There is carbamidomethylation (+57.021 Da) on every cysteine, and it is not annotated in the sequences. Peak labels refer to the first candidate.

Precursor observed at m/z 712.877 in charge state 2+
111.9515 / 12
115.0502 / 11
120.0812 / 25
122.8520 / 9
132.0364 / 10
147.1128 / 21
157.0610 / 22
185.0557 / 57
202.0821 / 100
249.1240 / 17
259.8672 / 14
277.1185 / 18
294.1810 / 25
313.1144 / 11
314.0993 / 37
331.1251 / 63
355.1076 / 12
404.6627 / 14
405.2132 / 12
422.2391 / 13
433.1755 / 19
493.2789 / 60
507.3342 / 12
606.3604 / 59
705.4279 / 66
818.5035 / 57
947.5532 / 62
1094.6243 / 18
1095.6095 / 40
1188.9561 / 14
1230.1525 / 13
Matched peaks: imm F 120.0812; y1+ 147.1128; b2-NH3+ 185.0557; b2+ 202.0821; internal EF-CO 249.1240; internal EF 277.1185; y2+ 294.1810; b3-H2O+ 313.1144; b3-NH3+ 314.0993; b3+ 331.1251; y3-NH3+ 405.2132; y3+ 422.2391; y4+ 493.2789; y5+ 606.3604; y6+ 705.4279; y8+ 947.5532; y9+ 1094.6243
Rank 1: SNEFEIVLAQFK (99%)
Molecular formula: C66H101N15O20
Monoisotopic mass: 1423.7347 Da
Source protein: Nesprin-2 (Syne2, Q6ZWQ0)
Protein's organism: Mus musculus

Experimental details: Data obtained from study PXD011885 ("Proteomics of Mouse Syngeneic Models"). Species sampled: Mus musculus. Conditions of this sample: strain: LLCsr; tumor type: lung cancer; extract: membrane-enriched fraction. The protein sample was treated with trypsin for digestion. Recorded with HCD fragmentation (instrument: Q Exactive).